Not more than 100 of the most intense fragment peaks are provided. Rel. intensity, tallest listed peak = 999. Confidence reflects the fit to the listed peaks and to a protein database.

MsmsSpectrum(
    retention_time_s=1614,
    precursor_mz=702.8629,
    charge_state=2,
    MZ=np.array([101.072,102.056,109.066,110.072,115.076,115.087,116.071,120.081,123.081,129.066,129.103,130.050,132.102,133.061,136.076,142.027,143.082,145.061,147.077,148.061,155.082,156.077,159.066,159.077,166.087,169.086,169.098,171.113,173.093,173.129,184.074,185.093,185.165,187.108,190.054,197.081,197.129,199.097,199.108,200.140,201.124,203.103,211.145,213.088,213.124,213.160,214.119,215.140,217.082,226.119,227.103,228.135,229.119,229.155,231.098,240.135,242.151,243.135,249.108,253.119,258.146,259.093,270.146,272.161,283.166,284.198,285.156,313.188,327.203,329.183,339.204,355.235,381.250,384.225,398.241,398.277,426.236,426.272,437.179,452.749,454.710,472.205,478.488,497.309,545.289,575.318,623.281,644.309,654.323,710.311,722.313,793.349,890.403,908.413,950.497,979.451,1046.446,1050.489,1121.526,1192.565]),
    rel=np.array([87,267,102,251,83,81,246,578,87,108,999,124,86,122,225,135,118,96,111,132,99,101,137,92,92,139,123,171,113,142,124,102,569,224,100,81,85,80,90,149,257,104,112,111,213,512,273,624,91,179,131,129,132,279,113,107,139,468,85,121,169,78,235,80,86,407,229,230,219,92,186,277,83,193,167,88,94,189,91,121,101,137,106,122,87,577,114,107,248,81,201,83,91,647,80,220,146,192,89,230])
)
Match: IVAAAAPTSPDHSPA (prob. 99%)
Chemical formula: C61H97N17O21 | Calculated monoisotopic mass: 1403.7045 Da | Intensity explained: 33% | Cleavages seen: 8 of 14 | From protein: Voltage-dependent calcium channel beta subunit-associated regulatory protein (Cbarp, Q66L44) | Location: 684-698
Annotation: y2 187.108, y6 623.281, y7 710.311, y9 908.413, y9(2+) 454.710, y10 979.451, y11 1050.489, y12 1121.526, y13 1192.565, b2 213.160, b3 284.198, b4 355.235, b5 426.272, b6 497.309, y2-H2O 169.098, y8-H2O 793.349, y9-H2O 890.403, a2 185.165, a5 398.277, int. AAA 214.119, int. AAP 240.135, int. VAA 242.151, int. APT 270.146, int. AAAA 285.156, int. VAAA 313.188, int. SPDH 437.179, imm. H 110.072

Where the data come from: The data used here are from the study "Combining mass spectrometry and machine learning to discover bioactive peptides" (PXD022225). The sample was obtained from Mus musculus. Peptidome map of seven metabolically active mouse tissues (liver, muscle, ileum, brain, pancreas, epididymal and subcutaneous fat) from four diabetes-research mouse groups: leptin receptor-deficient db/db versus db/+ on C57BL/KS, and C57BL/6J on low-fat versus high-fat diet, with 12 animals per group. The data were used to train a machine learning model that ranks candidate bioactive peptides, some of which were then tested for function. Sample details: material: brain; strain: C57BL/KS; genotype: Lepr db/+; health: lean control; time: age 15 weeks. Which protease was used? None; the peptides were measured undigested. These are HCD spectra.